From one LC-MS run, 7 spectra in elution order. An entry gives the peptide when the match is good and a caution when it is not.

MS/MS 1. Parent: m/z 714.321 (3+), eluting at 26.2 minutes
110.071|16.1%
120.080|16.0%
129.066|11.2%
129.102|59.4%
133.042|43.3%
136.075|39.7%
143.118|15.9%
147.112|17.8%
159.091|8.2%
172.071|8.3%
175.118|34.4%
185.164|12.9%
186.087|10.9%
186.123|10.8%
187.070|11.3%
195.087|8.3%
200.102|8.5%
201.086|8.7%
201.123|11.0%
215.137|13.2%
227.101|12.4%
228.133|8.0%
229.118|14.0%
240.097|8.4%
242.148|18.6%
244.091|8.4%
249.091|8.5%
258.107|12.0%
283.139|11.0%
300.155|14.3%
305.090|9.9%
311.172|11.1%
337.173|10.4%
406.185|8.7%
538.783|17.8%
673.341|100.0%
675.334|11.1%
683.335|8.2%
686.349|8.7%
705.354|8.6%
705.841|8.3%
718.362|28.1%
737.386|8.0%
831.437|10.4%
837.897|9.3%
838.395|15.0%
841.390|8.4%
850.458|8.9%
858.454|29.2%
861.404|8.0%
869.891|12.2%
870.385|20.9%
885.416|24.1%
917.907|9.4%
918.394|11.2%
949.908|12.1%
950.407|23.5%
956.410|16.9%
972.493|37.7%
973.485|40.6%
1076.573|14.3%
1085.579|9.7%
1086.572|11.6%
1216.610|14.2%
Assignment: AGIC[Carbamidomethyl]GSC[Carbamidomethyl]AM[Oxidation]MINGKPGLAC[Carbamidomethyl]R selected as M+1
How sure: weak
Could also be: AGIC[Carbamidomethyl]GSC[Carbamidomethyl]AMM[Oxidation]IN[Deamidated]GKPGLAC[Carbamidomethyl]R, very weak; AGIC[Carbamidomethyl]GSC[Carbamidomethyl]AM[Oxidation]MIN[Deamidated]GKPGLAC[Carbamidomethyl]R, very weak
Explained peaks, assuming the first: 673.341 (y6) | 133.042 (C(cam) immonium) | 972.493 (y9) | 175.118 (y1) | 858.454 (y8) | 950.407 (y17(2+)+i) | 870.385 (y16(2+)+i) | 242.148 (b3) | 838.395 (y16-CH4SO(2+)+i) | 1216.610 (y11) | 869.891 (y16(2+)) | 949.908 (y17(2+)) | 129.066 (b2) | 337.173 (y6(2+)) | 305.090 (internal-C[Carbamidomethyl]GS) | 1085.579 (y10) | 917.907 (y17-CH4SO(2+)) | 837.897 (y16-CH4SO(2+)) | 406.185 (y3) | 841.390 (y15(2+)) | 195.087 (y3-NH3(2+))

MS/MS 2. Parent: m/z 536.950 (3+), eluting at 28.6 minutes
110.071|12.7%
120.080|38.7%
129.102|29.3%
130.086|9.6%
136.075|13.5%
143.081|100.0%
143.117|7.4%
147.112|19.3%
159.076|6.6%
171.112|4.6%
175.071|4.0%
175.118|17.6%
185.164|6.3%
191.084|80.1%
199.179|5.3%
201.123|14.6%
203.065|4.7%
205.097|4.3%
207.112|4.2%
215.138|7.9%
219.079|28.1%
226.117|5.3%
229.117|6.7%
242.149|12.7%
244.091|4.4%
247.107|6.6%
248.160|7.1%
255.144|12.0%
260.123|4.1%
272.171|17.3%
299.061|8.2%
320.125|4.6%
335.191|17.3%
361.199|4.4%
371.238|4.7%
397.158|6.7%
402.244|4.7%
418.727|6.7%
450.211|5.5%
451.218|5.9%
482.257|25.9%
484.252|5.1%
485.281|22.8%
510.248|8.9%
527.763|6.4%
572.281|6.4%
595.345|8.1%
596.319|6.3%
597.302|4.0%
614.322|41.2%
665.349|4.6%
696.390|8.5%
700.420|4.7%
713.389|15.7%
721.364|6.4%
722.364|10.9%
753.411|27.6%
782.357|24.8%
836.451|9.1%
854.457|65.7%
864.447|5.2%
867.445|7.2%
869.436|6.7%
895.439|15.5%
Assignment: GMAHITGGGLVENVPR selected as M+1
How sure: very strong
Could also be: none found
Monoisotopic mass: 1606.8250 Da | Matched intensity: 22% | Bonds covered: 8 of 15
Explained peaks: 614.322 (y5) | 782.357 (b9) | 485.281 (y4) | 175.118 (y1) | 272.171 (y2) | 713.389 (y6) | 895.439 (b10) | 110.071 (H immonium) | 255.144 (y2-NH3) | 510.248 (b5) | 867.445 (a10) | 371.238 (y3) | 597.302 (y5-NH3)

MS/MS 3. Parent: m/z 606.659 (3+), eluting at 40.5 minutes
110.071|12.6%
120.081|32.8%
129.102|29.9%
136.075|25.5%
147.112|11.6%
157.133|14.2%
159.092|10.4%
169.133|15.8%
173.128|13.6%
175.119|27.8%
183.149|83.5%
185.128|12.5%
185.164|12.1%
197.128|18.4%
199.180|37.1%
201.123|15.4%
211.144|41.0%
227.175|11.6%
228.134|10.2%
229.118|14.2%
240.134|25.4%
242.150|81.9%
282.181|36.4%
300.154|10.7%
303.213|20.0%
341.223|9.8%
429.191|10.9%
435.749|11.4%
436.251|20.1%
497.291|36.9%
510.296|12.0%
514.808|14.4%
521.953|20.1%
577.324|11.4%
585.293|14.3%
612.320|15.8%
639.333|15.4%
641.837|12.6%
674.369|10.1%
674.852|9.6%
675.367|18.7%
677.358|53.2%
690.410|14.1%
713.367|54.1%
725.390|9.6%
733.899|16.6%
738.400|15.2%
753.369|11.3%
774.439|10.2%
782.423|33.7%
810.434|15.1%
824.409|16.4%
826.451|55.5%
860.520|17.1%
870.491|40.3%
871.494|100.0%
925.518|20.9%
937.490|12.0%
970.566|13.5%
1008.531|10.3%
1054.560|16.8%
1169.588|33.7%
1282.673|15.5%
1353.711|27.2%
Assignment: IINEPTAAALAYGLDKGT
How sure: strong
Could also be: none found
Monoisotopic mass: 1816.9571 Da | Matched intensity: 11% | Bonds covered: 7 of 17 | Peptide ends: one end was not made by the enzyme
Explained peaks: 199.180 (a2) | 136.075 (Y immonium) | 824.409 (y8) | 810.434 (b8) | 937.490 (y9) | 227.175 (b2) | 753.369 (y7) | 1008.531 (y10) | 341.223 (b3) | 674.852 (y14(2+))

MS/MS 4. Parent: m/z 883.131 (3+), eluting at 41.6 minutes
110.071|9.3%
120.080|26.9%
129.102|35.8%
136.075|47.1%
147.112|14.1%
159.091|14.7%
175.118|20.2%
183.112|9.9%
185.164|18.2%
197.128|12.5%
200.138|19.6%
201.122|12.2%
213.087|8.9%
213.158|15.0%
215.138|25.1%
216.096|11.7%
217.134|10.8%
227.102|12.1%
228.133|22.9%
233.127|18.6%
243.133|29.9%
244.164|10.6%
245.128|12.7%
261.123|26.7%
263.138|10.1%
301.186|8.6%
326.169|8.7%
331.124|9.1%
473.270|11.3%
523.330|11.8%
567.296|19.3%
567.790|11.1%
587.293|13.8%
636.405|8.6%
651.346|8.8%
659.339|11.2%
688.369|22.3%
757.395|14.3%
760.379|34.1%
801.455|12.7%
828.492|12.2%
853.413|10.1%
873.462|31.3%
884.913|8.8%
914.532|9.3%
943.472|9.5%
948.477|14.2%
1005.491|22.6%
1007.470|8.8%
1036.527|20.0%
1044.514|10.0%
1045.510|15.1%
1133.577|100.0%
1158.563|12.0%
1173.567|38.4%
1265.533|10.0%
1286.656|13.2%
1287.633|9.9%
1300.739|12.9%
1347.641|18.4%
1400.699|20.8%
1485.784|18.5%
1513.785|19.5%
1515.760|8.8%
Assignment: IELSSRQETEINLPYITADATGPK selected as M+1
How sure: very strong
Could also be: none found
Monoisotopic mass: 2645.3548 Da | Matched intensity: 59% | Bonds covered: 15 of 23
Explained peaks: 1133.577 (y11) | 136.075 (Y immonium) | 1173.567 (b10) | 129.102 (y1-H2O) | 760.379 (y8) | 873.462 (y9) | 243.133 (b2) | 261.123 (internal-PY) | 215.138 (a2) | 228.133 (y5-H2O(2+)) | 1400.699 (b12) | 1036.527 (y10) | 1513.785 (b13) | 567.296 (y11(2+)) | 233.127 (internal-PY-CO) | 1485.784 (a13) | 1045.510 (b9+i) | 757.395 (b13(2+)) | 147.112 (y1) | 587.293 (b10(2+)) | 1286.656 (b11) | 201.122 (internal-LS) | 473.270 (y5) | 659.339 (y7) | 244.164 (y2) | 1044.514 (b9) | 183.112 (internal-LS-H2O) | 943.472 (b8) | 301.186 (y3)

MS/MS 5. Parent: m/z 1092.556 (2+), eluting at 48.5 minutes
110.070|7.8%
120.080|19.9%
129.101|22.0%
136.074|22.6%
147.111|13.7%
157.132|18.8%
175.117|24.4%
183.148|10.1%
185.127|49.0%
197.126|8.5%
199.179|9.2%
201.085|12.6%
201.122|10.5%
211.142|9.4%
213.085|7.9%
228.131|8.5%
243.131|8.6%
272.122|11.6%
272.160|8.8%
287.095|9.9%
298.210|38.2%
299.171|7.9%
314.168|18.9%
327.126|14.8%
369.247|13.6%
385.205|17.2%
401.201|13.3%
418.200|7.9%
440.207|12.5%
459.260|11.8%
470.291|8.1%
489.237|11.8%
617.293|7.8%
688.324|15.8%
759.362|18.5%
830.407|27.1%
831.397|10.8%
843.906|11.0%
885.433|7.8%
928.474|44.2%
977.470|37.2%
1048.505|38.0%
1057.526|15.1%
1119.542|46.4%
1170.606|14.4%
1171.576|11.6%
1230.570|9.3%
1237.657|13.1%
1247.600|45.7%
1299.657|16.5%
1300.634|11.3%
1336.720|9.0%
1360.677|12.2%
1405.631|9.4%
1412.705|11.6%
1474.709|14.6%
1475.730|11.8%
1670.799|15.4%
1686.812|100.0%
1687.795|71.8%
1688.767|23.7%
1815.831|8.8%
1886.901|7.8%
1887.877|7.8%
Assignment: SLAEIEEIELEPSLGN[Deamidated]GGLGR
How sure: moderate
Could also be: none found
Explained peaks: 928.474 (y10) | 175.117 (y1) | 1299.657 (y13) | 1670.799 (y16) | 1057.526 (y11) | 1170.606 (y12) | 401.201 (b4) | 459.260 (y5) | 201.122 (b2) | 272.160 (b3)

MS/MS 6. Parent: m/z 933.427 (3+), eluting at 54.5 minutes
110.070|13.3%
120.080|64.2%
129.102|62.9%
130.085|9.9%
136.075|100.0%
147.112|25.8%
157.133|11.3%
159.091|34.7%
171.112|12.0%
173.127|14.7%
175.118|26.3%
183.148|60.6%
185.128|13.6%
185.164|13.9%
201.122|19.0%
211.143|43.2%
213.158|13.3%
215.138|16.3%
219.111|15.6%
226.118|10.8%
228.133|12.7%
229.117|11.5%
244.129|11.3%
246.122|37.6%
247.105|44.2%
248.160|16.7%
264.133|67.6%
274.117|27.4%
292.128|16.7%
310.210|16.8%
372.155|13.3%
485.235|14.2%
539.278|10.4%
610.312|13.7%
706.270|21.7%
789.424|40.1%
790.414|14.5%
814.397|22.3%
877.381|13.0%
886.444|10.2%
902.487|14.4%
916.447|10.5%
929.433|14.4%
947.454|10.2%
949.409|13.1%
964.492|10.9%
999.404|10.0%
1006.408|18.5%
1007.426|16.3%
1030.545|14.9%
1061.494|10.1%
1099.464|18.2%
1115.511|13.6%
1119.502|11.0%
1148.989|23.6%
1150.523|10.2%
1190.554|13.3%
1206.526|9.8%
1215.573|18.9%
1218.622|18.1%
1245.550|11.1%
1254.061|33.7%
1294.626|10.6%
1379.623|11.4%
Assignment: QYPIVSIEDGLDESDWDGFAYQTK and a sodium ion in place of a proton (+21.982 Da), position not fixed by the fragments
How sure: strong
Could also be: none found
Explained peaks: 136.075 (Y immonium) | 264.133 (a2) | 120.080 (F immonium) | 129.102 (y1-H2O) | 183.148 (internal-PI-CO) | 211.143 (internal-PI) | 159.091 (W immonium) | 1254.061 (y22(2+)) | 274.117 (b2-H2O) | 147.112 (y1) | 1148.989 (y20(2+)) | 814.397 (y7) | 201.122 (internal-SI) | 1099.464 (y19(2+)) | 310.210 (internal-PIV) | 248.160 (y2) | 292.128 (b2) | 219.111 (internal-FA) | 173.127 (internal-SI-CO) | 929.433 (y8) | 485.235 (b4-NH3) | 185.164 (internal-IV-CO) | 610.312 (y5) | 1115.511 (y9) | 213.158 (internal-IV) | 372.155 (b3-NH3) | 877.381 (y15(2+)) | 171.112 (internal-GL) | 1245.550 (y22-NH3(2+)) | 539.278 (y4) | 999.404 (y17(2+)) | 130.085 (y1-NH3)

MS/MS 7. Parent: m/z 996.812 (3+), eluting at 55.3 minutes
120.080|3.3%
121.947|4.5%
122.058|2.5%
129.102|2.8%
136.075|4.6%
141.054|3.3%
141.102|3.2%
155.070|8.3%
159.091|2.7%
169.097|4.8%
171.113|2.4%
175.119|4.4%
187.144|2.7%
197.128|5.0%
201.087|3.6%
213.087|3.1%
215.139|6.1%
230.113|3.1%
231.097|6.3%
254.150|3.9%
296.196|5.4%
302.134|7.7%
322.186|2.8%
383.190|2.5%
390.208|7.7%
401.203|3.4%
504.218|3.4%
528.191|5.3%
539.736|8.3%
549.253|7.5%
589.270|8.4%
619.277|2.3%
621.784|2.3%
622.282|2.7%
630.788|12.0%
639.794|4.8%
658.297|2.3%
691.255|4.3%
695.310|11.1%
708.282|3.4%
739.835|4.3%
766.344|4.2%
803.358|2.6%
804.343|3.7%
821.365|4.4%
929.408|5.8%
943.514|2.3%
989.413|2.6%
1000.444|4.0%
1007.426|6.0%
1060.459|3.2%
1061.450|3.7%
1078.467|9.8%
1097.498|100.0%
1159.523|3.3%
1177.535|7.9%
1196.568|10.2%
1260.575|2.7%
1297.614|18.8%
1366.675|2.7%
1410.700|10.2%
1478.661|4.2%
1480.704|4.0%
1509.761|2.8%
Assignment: QTAEDYLGEAVTEAVITVPAYFNDSQR selected as M+1
How sure: very strong
Could also be: none found
Monoisotopic mass: 2986.4196 Da | Matched intensity: 73% | Bonds covered: 17 of 26
Explained peaks: 1097.498 (y9) | 1297.614 (y11) | 1410.700 (y12) | 1196.568 (y10) | 1078.467 (b10) | 1177.535 (b11) | 390.208 (y3) | 302.134 (internal-TAE) | 549.253 (y9(2+)) | 231.097 (internal-TE) | 215.139 (internal-IT) | 1007.426 (b9) | 929.408 (y7) | 528.191 (b5-NH3) | 197.128 (internal-VP) | 169.097 (internal-PA) | 136.075 (Y immonium) | 821.365 (b7) | 175.119 (y1) | 691.255 (b6-NH3) | 766.344 (y6) | 1478.661 (b14) | 1000.444 (y8) | 804.343 (b7-NH3) | 201.087 (internal-AE) | 708.282 (b6) | 401.203 (internal-EAVT) | 1159.523 (b11-H2O) | 120.080 (F immonium) | 1060.459 (b10-H2O) | 141.102 (internal-PA-CO) | 230.113 (b2) | 213.087 (b2-NH3) | 1509.761 (y13) | 187.144 (internal-IT-CO) | 1260.575 (b12-H2O) | 803.358 (b7-H2O) | 989.413 (b9-H2O) | 171.113 (internal-LG) | 619.277 (y5)

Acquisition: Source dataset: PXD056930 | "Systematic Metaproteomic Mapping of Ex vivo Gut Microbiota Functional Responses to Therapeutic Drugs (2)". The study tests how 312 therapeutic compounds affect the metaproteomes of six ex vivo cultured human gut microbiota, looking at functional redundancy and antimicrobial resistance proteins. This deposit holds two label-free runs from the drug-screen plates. Recorded for this sample: organism: human gut metagenome; material: feces (ex vivo cultured gut microbiota). Protease for the digest: trypsin. MS instrument: Orbitrap Exploris 480 | fragmentation: HCD.